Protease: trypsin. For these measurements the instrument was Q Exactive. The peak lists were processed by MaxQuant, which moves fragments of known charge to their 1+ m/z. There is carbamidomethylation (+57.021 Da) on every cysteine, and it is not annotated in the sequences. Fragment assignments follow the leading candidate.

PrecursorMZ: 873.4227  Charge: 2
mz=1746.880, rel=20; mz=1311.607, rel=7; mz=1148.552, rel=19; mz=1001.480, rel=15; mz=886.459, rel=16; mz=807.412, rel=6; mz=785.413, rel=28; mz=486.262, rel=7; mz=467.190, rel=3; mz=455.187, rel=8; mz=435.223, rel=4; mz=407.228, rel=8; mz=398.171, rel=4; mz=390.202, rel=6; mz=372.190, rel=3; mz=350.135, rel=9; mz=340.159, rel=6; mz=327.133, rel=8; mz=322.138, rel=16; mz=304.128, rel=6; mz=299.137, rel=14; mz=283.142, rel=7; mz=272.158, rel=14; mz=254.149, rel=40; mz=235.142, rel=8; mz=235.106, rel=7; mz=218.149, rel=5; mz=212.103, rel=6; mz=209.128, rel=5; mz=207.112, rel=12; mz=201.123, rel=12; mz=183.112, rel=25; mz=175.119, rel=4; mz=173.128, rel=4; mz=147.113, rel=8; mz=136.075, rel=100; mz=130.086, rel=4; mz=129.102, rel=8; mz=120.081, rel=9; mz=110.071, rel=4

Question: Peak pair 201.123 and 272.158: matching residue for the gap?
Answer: Measured gap 71.035 versus residue mass 71.037: a match to alanine (A).

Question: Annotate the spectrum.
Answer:
136.075	immonium Y
254.149	b(3)-H2O
785.413	y(7)
183.112	b(2)-H2O
1148.552	y(10)
886.459	y(8)
322.138	int SAY
1001.480	y(9)
272.158	b(3)
299.137	int YY-CO
207.112	int AY-CO
201.123	b(2)
120.081	immonium F
129.102	y(1)-H2O
147.113	y(1)
455.187	int PNQD
407.228	a(4)
327.133	int YY
235.106	int AY
1311.607	y(11)
212.103	int PN
304.128	int SAY-H2O
340.159	int PNQ
218.149	y(2)
130.086	y(1)-NH3
173.128	a(2)
435.223	b(4)
398.171	int AYY

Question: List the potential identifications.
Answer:
- LSAYYFDTPNQDLAK, 99%

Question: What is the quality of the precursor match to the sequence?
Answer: That is an error of 0.0 ppm, since the calculated m/z is 873.4227.

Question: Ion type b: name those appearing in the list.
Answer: b2, b3 and b4.